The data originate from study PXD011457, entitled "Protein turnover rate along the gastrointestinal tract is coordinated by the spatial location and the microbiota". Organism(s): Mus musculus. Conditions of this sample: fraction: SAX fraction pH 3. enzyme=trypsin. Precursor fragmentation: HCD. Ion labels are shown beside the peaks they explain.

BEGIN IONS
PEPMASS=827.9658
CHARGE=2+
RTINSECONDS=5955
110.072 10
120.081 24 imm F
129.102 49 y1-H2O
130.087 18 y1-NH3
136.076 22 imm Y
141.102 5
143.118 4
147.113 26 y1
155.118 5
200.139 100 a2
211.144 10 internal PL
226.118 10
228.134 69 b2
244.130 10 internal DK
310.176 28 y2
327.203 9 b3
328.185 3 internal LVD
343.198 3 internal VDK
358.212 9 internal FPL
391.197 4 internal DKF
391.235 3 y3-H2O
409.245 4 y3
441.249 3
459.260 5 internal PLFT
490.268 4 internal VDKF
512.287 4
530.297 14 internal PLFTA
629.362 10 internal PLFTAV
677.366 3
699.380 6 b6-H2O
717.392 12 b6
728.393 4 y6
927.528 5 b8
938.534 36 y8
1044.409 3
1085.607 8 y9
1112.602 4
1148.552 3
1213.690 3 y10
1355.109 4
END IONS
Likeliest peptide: (+57.02)-GLVDKFPLFTAVYK
How sure: 75%
Could also be: none close
Precursor neutral mass: 1653.917 Da